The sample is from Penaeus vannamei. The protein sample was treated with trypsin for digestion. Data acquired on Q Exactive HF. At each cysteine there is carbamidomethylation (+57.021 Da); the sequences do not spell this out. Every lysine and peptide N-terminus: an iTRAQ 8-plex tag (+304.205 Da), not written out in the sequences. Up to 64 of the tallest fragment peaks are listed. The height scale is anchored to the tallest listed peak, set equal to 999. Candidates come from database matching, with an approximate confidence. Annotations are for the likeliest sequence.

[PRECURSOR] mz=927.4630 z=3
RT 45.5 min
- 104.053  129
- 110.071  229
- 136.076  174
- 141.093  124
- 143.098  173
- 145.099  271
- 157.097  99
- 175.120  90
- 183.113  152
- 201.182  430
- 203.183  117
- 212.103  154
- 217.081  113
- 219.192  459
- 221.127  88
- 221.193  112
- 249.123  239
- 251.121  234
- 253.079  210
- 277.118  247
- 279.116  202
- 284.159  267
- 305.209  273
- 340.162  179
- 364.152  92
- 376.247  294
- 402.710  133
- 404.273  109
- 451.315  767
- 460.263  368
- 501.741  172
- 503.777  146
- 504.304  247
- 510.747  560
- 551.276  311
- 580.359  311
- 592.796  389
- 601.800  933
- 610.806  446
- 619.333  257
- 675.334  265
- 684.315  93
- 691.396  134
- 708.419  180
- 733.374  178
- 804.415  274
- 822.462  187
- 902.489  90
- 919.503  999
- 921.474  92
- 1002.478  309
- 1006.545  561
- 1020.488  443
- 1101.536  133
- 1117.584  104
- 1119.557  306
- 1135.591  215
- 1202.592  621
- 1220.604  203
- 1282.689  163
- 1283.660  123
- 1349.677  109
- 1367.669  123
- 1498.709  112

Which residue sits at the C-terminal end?
Lysine [K].

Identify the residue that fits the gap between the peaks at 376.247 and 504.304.
The gap equals 128.057 and corresponds to glutamine (Q), which has a residue mass of 128.059.

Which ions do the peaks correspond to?
y1 +K (451.315); y2 +E (580.359); y3 +Q (708.419); y4 +N (822.462); y5 +P (919.503); y5++ (460.263); y6 +S (1006.545); y6++ (503.777); y7 +E (1135.591); b1 +A (376.247); b2 +Q (504.304); b3 +D (619.333); b4 +N (733.374); b5 +A (804.415); b7 +DT (1020.488); b8 +V (1119.557); b9 +T (1220.604); b10 +F (1367.669); b11 +M (1498.709); y3-NH3 (691.396); y5-NH3 (902.489); y7-H2O (1117.584); b7-H2O (1002.478); b8-H2O (1101.536); b9-H2O (1202.592); b10-H2O (1349.677); int. PN (212.103); int. DT (217.081); int. TF-CO (221.127); int. TF (249.123); int. FM-CO (251.121); int. FE (277.118); int. FM (279.116); int. PNQ (340.162); int. FES (364.152); imm(M) (104.053); cleaved tag (305.209)

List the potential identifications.
AQDNADTVTFMFESPNQEK (near certain)

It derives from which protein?
28S ribosomal protein S27, mitochondrial (C7M84_024872, A0A3R7PZE4), residues 453 to 471 (shared; other genes: 2).